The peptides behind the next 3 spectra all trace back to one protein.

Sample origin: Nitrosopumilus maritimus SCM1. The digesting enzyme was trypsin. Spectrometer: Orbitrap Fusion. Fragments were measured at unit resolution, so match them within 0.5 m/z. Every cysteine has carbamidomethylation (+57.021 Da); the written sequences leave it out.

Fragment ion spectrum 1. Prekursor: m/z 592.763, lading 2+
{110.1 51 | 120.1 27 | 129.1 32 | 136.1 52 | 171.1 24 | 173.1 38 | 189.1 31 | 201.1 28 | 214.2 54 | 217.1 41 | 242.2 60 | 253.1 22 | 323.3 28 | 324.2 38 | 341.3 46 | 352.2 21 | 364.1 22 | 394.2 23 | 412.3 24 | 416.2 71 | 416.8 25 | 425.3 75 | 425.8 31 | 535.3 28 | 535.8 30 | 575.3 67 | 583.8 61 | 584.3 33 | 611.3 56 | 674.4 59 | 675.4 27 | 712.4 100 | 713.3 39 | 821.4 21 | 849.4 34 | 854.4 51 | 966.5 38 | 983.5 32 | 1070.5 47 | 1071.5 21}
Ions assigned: 611.3 -> y5, 712.4 -> y6 +T, 849.4 -> y7 +H, 425.3 -> y7(2+), 535.3 -> y9(2+) +GY, 173.1 -> b2 +DG, 583.8 -> prec-H2O(2+), 110.1 -> immonium H, 120.1 -> immonium F, 136.1 -> immonium Y, 713.3 -> y6 iso1
ID: DGYHTFASMR (prob. 99%)

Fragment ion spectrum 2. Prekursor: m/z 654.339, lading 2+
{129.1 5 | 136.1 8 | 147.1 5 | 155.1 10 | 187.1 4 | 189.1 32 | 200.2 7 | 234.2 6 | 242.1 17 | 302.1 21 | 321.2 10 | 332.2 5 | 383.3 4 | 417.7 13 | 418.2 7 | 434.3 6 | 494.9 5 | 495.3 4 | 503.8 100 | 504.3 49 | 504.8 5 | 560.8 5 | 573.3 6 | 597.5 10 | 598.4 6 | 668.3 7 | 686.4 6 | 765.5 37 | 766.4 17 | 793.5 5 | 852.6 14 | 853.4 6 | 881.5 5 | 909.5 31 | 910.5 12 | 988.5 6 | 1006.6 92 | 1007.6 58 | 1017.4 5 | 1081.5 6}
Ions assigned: 147.1 -> y1 +K, 234.2 -> y2 +S, 321.2 -> y3 +S, 434.3 -> y4 +I, 597.5 -> y5 +Y, 668.3 -> y6 +A, 765.5 -> y7 +P, 383.3 -> y7(2+), 852.6 -> y8 +S, 909.5 -> y9 +G, 1006.6 -> y10 +P, 503.8 -> y10(2+), 189.1 -> b2 +MG, 302.1 -> b3 +L, 129.1 -> y1-H2O, 417.7 -> y8-H2O(2+), 988.5 -> y10-H2O, 494.9 -> y10-H2O(2+), 136.1 -> immonium Y, 766.4 -> y7 iso1, 853.4 -> y8 iso1, 910.5 -> y9 iso1, 1007.6 -> y10 iso1
ID: MGLPGSPAYISSK (prob. 99%)

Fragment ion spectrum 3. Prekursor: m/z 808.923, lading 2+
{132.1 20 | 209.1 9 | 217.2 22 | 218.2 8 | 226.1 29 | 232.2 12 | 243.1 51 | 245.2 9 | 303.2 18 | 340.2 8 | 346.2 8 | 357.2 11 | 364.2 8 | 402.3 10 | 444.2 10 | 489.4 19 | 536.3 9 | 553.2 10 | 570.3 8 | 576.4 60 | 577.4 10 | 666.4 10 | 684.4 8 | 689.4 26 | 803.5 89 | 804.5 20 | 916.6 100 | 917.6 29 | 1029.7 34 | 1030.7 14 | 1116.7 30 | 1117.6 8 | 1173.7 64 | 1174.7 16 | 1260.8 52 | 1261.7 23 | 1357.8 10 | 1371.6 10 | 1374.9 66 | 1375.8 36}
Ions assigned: 232.2 -> y2 +GR, 303.2 -> y3 +A, 402.3 -> y4 +V, 489.4 -> y5 +S, 576.4 -> y6 +S, 689.4 -> y7 +I, 803.5 -> y8 +N, 916.6 -> y9 +I, 1029.7 -> y10 +I, 1116.7 -> y11 +S, 1173.7 -> y12 +G, 1260.8 -> y13 +S, 1374.9 -> y14 +N, 243.1 -> b2 +NQ, 357.2 -> b3 +N, 444.2 -> b4 +S, 226.1 -> b2-NH3, 340.2 -> b3-NH3, 570.3 -> b6-H2O, 684.4 -> b7-NH3, 1357.8 -> y14-NH3 or a14, 577.4 -> y6 iso1, 804.5 -> y8 iso1, 917.6 -> y9 iso1, 1030.7 -> y10 iso1, 1117.6 -> y11 iso1, 1174.7 -> y12 iso1, 1261.7 -> y13 iso1, 1375.8 -> y14 iso1
ID: NQNSGSIINISSVAGR (prob. 99%)

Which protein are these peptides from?
Short-chain dehydrogenase/reductase SDR (Nmar_1321, A9A2H8).

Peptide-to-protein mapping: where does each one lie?
DGYHTFASMR (25-34), NQNSGSIINISSVAGR (127-142), MGLPGSPAYISSK (143-155).

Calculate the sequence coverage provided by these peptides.
covered=39; length=276 residues; coverage=14%